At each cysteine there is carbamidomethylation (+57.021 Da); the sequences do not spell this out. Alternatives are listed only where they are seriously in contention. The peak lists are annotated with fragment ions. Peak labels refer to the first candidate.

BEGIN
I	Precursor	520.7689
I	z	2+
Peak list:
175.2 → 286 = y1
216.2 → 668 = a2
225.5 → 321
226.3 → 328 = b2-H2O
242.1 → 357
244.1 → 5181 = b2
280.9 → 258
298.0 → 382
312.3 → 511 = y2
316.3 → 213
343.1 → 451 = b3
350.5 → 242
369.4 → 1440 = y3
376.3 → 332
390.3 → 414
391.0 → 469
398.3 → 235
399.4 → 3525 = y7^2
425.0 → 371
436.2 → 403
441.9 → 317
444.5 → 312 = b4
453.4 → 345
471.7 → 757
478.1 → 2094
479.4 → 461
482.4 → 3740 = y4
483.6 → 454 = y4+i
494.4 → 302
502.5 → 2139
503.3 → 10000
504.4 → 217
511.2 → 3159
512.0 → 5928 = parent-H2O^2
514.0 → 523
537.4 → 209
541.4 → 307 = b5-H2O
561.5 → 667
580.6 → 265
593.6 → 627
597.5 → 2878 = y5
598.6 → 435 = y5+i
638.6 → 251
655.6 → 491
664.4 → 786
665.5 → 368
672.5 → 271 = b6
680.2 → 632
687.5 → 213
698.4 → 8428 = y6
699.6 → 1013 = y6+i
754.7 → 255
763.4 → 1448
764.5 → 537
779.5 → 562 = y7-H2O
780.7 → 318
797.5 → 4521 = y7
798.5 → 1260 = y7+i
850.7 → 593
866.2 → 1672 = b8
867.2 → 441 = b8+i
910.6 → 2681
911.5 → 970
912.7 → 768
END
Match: GWVTDLGHR, probability 99%
PTMs: none | Elemental formula: C46H69N15O13 | Theoretical neutral mass: 1039.5199 Da | Precursor mass error: +3.2 ppm | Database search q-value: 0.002 | Source protein: Glycoside hydrolase family 128 protein (M408DRAFT_326147, A0A0C3BPP9) | Precursor neutral mass: 1039.523 Da | Peptide ends: one end was not made by the enzyme

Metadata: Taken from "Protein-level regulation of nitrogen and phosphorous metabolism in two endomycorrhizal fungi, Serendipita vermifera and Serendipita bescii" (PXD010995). Taxon: Serendipita vermifera MAFF 305830. Conditions of this sample: method: 2D LC-MS/MS, LTQ Orbitrap. For digestion, trypsin was used. MS2 resolution: low (0.5 m/z tolerance).